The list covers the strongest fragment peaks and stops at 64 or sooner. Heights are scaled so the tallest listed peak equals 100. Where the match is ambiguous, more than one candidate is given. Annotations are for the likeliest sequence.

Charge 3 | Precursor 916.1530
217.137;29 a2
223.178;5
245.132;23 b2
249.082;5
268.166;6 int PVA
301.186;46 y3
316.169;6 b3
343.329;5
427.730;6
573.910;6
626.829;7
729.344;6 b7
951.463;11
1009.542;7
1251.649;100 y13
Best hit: LMAC[Carbamidomethyl]GPVAGLAEVLIPAVHAGSSIMPGK
ID confidence: tentative, 60%
Neutral mass: 2745.437 Da

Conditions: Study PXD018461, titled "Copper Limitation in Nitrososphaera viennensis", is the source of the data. The sample is from Nitrososphaera viennensis EN76. Digestion enzyme: trypsin. Analysis was carried out on Q Exactive Plus. The peak lists were processed by MaxQuant, which moves fragments of known charge to their 1+ m/z.